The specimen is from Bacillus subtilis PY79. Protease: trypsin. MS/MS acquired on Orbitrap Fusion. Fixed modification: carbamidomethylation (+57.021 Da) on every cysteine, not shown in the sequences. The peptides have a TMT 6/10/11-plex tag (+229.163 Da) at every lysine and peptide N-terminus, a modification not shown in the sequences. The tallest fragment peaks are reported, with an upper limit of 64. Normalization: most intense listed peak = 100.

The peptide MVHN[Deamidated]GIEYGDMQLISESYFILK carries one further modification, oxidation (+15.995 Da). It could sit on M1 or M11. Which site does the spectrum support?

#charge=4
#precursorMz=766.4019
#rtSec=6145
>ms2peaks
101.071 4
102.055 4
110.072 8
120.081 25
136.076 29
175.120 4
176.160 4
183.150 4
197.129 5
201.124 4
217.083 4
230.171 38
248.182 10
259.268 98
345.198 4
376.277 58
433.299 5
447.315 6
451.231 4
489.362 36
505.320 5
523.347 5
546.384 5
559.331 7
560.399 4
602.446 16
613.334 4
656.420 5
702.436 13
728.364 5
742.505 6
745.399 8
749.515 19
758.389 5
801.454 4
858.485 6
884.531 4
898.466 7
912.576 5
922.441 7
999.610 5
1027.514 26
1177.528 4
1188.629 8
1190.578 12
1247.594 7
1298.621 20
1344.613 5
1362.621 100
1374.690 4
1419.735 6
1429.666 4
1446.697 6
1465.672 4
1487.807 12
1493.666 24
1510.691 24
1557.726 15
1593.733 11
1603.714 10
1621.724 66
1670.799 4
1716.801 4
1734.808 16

Checked against b7 at 1027.514, b8 at 1190.578 and b10 at 1362.621: M1 fits, no fit for M11. M1 bears the modification, and the peptide is M[Oxidation]VHN[Deamidated]GIEYGDMQLISESYFILK.

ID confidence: probable
What each peak is: 101.071 is Imm-Q | 102.055 is Imm-E | 110.072 is Imm-H | 120.081 is Imm-F | 136.076 is Imm-Y | 201.124 is int(IS) | 217.083 is int(SE) | 230.171 is cleaved tag | 376.277 is y1 | 489.362 is y2 | 602.446 is y3 | 613.334 is b3 | 728.364 is b4 | 749.515 is y4 | 898.466 is b6 | 912.576 is y5 | 999.610 is y6 | 1027.514 is b7 | 1190.578 is b8 | 1247.594 is b9 | 1298.621 is b10-CH4SO | 1344.613 is b10-H2O | 1362.621 is b10 | 1429.666 is b11-CH4SO | 1465.672 is a11 | 1493.666 is b11 | 1557.726 is b12-CH4SO | 1593.733 is a12 | 1603.714 is b12-H2O | 1621.724 is b12 | 1716.801 is b13-H2O | 1734.808 is b13